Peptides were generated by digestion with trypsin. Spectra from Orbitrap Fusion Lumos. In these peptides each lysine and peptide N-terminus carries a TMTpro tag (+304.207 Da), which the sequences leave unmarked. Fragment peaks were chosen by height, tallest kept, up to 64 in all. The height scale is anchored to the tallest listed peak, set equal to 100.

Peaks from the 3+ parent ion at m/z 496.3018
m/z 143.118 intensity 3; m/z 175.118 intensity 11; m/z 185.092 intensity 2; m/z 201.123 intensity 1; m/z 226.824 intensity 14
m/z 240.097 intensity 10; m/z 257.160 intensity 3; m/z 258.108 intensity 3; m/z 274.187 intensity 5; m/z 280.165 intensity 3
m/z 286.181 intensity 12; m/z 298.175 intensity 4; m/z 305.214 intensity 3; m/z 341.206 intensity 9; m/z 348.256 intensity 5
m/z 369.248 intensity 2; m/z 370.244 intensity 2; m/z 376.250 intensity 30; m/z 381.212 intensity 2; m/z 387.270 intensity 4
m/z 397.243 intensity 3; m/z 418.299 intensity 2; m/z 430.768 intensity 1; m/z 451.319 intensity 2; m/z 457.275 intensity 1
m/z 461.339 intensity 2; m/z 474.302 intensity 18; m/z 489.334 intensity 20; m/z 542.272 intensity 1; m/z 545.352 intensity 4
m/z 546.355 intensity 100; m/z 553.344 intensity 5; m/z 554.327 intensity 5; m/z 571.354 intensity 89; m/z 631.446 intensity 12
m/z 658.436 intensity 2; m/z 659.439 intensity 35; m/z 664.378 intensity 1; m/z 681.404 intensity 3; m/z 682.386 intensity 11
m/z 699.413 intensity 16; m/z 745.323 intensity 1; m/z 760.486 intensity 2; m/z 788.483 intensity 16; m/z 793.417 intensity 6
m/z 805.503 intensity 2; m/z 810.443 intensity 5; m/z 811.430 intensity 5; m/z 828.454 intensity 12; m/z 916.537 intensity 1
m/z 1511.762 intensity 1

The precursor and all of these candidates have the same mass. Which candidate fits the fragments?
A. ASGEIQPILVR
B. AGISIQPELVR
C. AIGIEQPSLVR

Final answer: C, AIGIEQPSLVR.

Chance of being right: 0.99
Peak annotations:
546.355 → b3+
571.354 → y5+
659.439 → b4+
376.250 → b1+
489.334 → b2+
474.302 → y4+
788.483 → b5+
699.413 → y6+
631.446 → a4+
286.181 → y5++
828.454 → y7+
682.386 → y6-NH3+
175.118 → y1+
240.097 → internal-EQ-H2O
341.206 → y6-H2O++
553.344 → y5-H2O+
348.256 → a1+
554.327 → y5-NH3+
810.443 → y7-H2O+
274.187 → y2+
811.430 → y7-NH3+
298.175 → internal-PSL
387.270 → y3+
280.165 → internal-PSL-H2O
257.160 → y2-NH3+
258.108 → internal-EQ
305.214 → cleaved tag
397.243 → internal-PSLV
681.404 → y6-H2O+
461.339 → a2+
185.092 → internal-PS
370.244 → y3-NH3+
760.486 → a5+
201.123 → internal-SL
916.537 → b6+
457.275 → y4-NH3+